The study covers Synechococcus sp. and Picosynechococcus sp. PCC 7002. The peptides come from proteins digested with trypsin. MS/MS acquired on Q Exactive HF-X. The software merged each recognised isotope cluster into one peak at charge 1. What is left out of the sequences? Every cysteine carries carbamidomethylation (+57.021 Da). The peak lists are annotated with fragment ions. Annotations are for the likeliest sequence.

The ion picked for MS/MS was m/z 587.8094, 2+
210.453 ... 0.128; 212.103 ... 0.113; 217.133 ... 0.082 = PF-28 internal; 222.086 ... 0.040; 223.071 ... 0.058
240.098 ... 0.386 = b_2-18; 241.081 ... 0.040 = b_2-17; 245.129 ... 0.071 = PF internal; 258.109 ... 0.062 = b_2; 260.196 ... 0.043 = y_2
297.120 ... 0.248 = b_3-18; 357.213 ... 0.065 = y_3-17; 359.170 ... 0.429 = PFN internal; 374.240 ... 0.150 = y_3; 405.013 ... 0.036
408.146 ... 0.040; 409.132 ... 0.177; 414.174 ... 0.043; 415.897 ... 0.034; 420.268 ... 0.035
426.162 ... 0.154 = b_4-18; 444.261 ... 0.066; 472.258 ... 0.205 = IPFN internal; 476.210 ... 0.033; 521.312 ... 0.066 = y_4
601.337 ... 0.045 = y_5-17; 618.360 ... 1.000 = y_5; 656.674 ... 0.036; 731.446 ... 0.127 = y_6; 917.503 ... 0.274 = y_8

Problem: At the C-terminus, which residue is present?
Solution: Lysine [K].

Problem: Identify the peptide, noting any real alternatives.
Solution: EQGEIPFNIK
Certainty: 0.99

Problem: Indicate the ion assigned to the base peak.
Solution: The peak at m/z 618.360 belongs to y_5, i.e. the last 5 residues (PFNIK), charge 1+.

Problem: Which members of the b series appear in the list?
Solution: b2.